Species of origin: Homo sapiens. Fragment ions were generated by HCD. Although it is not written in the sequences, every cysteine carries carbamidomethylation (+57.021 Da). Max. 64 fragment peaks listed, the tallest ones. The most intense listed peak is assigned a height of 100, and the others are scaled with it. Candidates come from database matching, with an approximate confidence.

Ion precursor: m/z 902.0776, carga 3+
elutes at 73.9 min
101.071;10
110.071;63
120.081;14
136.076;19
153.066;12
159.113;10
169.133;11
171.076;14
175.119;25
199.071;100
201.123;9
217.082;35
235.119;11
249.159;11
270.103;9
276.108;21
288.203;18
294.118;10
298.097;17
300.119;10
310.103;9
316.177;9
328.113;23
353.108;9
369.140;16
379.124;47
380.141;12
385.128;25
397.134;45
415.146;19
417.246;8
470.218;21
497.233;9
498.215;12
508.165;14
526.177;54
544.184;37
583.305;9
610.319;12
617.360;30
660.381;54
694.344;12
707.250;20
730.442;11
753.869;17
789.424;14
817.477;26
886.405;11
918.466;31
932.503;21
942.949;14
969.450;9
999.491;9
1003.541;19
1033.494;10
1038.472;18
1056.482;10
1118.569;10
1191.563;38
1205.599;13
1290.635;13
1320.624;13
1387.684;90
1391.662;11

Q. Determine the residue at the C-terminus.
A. Arginine, i.e. R.

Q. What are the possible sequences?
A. (pyro)-QDTSEYIISCHPVGTDEEPLQFR - near certain, 99%

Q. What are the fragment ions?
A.
- a2, 199.071
- y12, 1387.684
- imm(H), 110.071
- y5, 660.381
- b5-H2O, 526.177
- b4-H2O, 397.134
- y10, 1191.563
- b5, 544.184
- internal-DT, 217.082
- y7, 918.466
- y1, 175.119
- internal-SCH, 385.128
- b3, 328.113
- b6, 707.250
- b4, 415.146
- imm(Y), 136.076
- internal-CH, 298.097
- y13-H2O 2+, 753.869
- imm(F), 120.081
- y16 2+, 942.949
- y6, 789.424
- y11, 1290.635
- y12 2+, 694.344
- internal-ISCH, 498.215
- y15 2+, 886.405
- internal-HP, 235.119
- a3, 300.119
- imm(Q), 101.071
- y8, 1033.494
- internal-CH-CO, 270.103
- b3-H2O, 310.103
- y17 2+, 999.491
- internal-IS, 201.123

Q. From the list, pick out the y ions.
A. y1, y5, y6, y7, y8, y10, y11, y12, y15, y16 and y17.

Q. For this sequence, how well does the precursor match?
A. We calculate m/z 902.0780, so the error is -0.5 ppm.

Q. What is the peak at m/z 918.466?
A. m/z 918.466 represents y7, namely the last 7 residues (EEPLQFR), charge 1+.

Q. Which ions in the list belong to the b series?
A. b3, b4, b5 and b6.